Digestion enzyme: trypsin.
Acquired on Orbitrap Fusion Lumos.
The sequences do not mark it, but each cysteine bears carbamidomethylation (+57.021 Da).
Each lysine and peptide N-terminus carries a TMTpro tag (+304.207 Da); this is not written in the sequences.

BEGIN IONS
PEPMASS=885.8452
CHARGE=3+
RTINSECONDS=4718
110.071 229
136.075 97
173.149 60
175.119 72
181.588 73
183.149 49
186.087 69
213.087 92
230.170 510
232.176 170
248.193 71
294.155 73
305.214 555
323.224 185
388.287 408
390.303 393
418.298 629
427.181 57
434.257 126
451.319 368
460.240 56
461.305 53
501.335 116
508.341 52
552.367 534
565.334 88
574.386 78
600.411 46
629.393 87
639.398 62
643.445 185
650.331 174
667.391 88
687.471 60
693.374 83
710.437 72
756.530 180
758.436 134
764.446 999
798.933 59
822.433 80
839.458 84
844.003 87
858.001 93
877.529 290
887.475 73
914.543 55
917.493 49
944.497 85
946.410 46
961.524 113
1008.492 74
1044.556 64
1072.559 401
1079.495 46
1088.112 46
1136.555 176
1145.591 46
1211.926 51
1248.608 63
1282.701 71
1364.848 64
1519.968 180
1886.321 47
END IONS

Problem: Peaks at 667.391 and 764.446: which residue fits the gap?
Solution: The residue matching the gap of 97.055 is proline (P), residue mass 97.053.

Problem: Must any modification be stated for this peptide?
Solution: Yes, report oxidation on M2.

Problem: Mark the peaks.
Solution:
mz,ion
451.319,y1 +K
552.367,y2 +T
667.391,y3 +D
764.446,y4 +P
877.529,y5 +L
1519.968,y8 +PLK
418.298,b1 +I
565.334,b2 +M[Oxidation]
822.433,b4 +QE
1008.492,b6 +EG
1136.555,b7 +Q
501.335,b2-64
629.393,b3-64
758.436,b4-64
887.475,b5-64
944.497,b6-64
1072.559,b7-64
1282.701,b9-64
390.303,a1
643.445,int PLK
756.530,int PLKL
305.214,whole tag

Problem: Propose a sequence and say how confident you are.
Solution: IM[Oxidation]QEEGQPLKLPDTK, probability 99%

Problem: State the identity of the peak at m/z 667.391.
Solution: m/z 667.391 is due to y3, that is, the last 3 residues (DTK), charge 1+.